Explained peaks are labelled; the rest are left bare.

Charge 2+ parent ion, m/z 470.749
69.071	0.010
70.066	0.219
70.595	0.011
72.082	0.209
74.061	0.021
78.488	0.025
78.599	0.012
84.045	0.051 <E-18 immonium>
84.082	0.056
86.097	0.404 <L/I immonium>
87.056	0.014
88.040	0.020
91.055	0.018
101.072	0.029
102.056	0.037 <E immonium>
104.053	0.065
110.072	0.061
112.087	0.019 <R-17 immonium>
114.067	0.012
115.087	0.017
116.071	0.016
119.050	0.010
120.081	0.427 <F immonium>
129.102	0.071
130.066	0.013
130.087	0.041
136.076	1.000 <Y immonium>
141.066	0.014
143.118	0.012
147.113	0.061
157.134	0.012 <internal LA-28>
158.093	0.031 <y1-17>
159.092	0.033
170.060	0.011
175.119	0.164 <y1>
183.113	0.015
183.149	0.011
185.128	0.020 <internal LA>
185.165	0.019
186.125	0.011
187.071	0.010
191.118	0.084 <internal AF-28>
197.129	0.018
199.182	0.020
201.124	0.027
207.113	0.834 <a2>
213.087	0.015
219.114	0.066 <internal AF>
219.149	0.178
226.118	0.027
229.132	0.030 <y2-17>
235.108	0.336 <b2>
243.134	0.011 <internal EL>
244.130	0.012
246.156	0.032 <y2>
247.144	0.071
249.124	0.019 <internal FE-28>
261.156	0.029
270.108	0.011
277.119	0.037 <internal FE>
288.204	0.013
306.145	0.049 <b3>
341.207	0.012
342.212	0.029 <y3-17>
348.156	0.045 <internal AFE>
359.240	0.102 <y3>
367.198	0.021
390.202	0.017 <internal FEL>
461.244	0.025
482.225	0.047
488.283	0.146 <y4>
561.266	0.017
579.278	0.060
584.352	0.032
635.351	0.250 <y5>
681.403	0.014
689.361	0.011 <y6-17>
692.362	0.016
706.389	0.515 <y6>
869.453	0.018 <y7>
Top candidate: AYAFELAR
Chance of being right: 0.99
Molecular formula: C44H65N11O12
Matched intensity: 73%
Measured neutral mass: 939.483 Da
Order not shown by the fragments: none

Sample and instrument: Proteins were subjected to digestion with trypsin. The fragments were produced by HCD.